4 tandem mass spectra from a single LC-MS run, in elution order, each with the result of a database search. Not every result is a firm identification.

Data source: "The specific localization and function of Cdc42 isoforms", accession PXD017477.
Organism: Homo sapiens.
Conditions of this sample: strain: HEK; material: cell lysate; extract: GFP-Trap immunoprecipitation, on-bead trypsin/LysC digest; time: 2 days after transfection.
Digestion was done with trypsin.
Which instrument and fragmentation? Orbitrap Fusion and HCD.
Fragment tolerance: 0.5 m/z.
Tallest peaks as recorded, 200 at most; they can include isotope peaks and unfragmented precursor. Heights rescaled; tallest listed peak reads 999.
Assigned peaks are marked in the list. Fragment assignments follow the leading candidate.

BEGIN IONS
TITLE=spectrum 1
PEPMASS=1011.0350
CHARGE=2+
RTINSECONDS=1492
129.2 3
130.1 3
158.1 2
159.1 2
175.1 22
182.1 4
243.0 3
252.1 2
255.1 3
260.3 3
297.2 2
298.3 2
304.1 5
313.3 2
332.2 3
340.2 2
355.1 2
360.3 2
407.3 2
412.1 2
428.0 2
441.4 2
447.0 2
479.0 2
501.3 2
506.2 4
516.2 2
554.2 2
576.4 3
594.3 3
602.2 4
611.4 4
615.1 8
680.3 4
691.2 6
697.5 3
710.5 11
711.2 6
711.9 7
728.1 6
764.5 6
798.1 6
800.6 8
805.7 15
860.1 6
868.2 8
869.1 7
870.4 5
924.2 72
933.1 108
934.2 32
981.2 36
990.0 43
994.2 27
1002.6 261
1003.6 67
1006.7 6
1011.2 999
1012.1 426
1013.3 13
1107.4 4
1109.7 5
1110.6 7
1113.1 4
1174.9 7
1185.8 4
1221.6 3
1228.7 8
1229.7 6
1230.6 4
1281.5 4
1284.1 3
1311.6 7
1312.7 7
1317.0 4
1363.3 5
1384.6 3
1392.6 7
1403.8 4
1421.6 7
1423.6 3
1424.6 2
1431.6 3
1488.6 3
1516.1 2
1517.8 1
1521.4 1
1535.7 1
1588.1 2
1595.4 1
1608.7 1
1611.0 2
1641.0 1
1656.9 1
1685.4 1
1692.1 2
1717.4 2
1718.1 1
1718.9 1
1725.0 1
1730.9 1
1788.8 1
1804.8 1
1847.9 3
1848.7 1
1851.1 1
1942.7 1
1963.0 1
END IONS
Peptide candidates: unknown

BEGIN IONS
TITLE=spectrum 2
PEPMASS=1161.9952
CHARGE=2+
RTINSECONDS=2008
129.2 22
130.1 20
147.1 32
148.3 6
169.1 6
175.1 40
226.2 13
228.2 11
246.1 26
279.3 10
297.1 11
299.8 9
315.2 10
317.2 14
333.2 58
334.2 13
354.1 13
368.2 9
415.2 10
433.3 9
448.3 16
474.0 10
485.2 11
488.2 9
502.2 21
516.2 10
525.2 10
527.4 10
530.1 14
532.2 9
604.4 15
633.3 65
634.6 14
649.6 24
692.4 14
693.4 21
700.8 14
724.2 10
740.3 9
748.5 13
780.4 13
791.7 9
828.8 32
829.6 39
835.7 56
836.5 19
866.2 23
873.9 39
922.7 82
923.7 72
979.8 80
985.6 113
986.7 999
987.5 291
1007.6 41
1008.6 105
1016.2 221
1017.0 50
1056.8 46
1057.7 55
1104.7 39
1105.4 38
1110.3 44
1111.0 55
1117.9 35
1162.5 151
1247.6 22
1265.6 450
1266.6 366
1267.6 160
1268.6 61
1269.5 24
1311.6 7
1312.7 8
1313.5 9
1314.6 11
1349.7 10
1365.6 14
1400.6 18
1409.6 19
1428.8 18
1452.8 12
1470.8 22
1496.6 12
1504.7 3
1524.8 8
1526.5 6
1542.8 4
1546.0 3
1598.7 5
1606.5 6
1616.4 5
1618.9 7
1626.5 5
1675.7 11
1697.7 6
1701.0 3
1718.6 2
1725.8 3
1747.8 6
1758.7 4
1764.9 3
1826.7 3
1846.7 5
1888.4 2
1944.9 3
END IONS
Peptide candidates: no confident match

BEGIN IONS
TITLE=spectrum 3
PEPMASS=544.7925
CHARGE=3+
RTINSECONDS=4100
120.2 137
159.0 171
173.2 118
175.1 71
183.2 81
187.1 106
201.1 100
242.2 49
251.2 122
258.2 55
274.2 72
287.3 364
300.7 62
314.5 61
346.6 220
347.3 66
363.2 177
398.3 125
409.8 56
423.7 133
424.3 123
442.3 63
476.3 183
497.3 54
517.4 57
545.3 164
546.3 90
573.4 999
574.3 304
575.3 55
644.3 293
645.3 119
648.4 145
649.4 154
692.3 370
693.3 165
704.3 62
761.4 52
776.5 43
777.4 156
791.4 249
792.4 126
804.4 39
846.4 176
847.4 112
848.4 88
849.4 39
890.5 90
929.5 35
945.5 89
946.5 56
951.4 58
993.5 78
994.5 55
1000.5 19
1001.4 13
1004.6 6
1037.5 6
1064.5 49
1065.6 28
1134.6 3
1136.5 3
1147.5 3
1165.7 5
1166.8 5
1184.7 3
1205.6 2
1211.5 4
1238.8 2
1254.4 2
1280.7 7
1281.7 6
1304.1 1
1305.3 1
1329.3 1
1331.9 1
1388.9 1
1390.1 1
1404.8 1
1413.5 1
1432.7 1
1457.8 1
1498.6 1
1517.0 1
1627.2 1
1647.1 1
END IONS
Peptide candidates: no reliable match

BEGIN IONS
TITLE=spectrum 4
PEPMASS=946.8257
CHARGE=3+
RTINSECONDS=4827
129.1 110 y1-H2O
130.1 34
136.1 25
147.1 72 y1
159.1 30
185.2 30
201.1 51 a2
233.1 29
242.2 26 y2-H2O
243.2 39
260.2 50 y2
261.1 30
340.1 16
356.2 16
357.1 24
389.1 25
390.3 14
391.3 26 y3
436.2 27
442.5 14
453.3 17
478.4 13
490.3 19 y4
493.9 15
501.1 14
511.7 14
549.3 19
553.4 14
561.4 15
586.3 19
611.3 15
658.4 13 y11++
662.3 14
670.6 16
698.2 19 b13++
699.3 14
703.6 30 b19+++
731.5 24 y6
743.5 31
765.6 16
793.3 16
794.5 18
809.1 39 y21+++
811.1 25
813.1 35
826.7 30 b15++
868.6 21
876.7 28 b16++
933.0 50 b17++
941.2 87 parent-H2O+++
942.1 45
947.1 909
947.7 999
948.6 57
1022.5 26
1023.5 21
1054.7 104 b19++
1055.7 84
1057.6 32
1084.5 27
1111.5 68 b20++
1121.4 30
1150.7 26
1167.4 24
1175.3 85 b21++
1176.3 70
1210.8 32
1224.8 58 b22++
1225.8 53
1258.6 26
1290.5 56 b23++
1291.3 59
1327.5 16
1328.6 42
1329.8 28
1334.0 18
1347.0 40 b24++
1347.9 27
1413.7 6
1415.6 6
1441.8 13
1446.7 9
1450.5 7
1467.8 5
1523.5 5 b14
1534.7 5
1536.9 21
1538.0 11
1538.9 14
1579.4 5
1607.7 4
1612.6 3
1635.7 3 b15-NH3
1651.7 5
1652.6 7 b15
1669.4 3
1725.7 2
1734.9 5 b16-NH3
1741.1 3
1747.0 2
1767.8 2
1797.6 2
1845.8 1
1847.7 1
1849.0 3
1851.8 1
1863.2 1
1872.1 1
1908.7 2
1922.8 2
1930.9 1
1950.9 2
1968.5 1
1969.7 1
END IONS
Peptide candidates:
  EVADEVTRPRPSGEEVLQDIQVMLK (very likely)
Precursor mass error: -1.4 ppm
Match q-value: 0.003
From protein: DNA replication licensing factor MCM5 (MCM5, P33992)
Taxon: Homo sapiens